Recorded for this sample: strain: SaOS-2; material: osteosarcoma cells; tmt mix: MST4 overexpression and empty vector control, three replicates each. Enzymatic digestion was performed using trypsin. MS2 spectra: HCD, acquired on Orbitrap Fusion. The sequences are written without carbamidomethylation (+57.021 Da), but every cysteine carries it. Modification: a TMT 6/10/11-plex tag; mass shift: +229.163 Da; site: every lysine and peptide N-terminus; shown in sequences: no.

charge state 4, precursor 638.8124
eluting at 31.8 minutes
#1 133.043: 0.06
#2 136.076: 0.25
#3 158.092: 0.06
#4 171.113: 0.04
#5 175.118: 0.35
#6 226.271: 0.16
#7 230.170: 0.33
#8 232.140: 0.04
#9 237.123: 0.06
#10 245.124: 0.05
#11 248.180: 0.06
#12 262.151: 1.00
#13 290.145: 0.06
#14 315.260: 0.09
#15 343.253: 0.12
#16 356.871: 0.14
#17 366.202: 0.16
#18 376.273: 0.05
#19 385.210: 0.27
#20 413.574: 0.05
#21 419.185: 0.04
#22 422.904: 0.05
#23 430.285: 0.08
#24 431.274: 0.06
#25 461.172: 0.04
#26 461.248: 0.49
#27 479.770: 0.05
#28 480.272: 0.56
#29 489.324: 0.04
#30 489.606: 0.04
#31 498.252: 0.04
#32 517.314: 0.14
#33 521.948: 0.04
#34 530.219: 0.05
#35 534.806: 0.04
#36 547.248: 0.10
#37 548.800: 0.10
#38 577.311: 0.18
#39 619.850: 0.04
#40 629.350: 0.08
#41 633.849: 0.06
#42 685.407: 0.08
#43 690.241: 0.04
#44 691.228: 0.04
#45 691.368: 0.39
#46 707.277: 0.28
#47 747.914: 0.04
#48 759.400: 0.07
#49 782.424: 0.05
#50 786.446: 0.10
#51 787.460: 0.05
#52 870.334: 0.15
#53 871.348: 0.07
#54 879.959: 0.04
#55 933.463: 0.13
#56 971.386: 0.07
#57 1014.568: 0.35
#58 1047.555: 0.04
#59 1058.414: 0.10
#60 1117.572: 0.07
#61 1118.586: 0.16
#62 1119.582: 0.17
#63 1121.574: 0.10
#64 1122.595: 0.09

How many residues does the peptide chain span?
Length: 17 residues.

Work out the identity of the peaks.
175.118 y1 +R | 290.145 y2 +D | 419.185 y3 +E | 547.248 y4 +Q | 707.277 y5 +C | 870.334 y6 +Y | 971.386 y7 +T | 1058.414 y8 +S | 480.272 b4^2 | 548.800 b5^2 +H | 366.202 b5^3 | 577.311 b6^2 +G | 385.210 b6^3 | 633.849 b7^2 +L | 422.904 b7^3 | 691.368 b8^2 +D | 461.248 b8^3 | 747.914 b9^2 +L | 158.092 y1-NH3 | 530.219 y4-NH3 | 690.241 y5-NH3 | 782.424 b10-H2O^2 | 171.113 int GL | 133.043 imm(C(cam)) | 136.076 imm(Y) | 230.170 intact tag

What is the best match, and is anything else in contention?
KCPDHGLDLSTYCQEDR
Confidence: 99%

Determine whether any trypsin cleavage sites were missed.
Cleavage was missed after K1, for a total of 1.

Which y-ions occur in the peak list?
y1, y2, y3, y4, y5, y6, y7 and y8.